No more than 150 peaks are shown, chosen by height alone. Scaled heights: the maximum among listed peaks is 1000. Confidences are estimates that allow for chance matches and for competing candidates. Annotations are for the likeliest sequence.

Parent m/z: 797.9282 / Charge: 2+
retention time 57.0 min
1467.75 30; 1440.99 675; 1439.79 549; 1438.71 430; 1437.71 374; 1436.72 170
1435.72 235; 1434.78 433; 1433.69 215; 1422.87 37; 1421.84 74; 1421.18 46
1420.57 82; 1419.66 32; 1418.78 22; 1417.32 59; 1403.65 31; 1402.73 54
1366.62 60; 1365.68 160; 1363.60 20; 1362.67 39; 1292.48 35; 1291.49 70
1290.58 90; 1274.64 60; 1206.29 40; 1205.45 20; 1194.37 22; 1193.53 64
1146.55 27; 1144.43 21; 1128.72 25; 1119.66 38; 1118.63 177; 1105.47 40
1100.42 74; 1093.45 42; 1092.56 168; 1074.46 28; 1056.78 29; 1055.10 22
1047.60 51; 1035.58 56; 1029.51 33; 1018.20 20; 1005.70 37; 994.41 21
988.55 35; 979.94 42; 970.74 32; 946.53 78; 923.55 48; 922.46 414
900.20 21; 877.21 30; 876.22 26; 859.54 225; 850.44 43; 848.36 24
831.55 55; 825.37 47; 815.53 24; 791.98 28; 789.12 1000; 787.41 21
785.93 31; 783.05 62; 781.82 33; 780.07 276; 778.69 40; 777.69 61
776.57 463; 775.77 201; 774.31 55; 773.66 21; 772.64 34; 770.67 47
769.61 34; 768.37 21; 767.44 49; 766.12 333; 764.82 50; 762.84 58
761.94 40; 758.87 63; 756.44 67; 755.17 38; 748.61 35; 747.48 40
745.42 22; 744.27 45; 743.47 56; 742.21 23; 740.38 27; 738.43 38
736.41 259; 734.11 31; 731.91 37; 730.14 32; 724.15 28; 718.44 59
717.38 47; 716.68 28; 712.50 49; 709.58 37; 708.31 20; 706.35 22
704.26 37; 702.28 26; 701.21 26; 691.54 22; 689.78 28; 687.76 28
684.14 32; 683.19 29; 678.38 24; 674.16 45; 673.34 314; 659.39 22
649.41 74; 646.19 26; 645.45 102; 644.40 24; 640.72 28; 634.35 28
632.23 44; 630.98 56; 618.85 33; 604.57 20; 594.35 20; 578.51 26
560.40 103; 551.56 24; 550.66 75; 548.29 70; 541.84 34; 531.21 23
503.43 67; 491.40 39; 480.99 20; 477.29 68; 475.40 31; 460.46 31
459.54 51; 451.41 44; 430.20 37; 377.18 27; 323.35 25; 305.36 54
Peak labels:
  477.29 y4
  548.29 y5
  649.41 y6
  736.41 y7
  922.46 y8
  1035.58 y9
  1092.56 y10
  1193.53 y11
  560.40 b3
  673.34 b4
  859.54 b5
  946.53 b6
  1047.60 b7
  1118.63 b8
  1420.57 b11
  1274.64 b10-H2O
  1402.73 b11-H2O
  475.40 a2
  645.45 a4
  831.55 a5
  789.12 p-H2O++
  674.16 b4 M+1
  923.55 y8 M+1
  1093.45 y10 M+1
  1119.66 b8 M+1
  1194.37 y11 M+1
Putative IDs: {"[TMTpro]-PTGLWSTASSQR": 0.99}
Precursor mass error: -1.1 ppm
Explained intensity: 30%
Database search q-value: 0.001
Source protein: LIM domain-containing protein 1 (LIMD1, Q9UGP4)
Residues: 259-270
Species: Homo sapiens

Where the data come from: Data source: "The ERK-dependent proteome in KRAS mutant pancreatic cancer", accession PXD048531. Species: Homo sapiens. Sample conditions: material: cultured cells; health: pancreatic ductal adenocarcinoma (KRAS mutant); extract: total peptides (global proteome); multiplexed conditions: SCH772984 1 uM vs vehicle (DMSO), 1 h and 24 h; fraction: 16. Cleaved with trypsin. MS2 spectra: CID, acquired on Orbitrap Fusion Lumos. The fragment scans are low resolution (about ±0.5 m/z).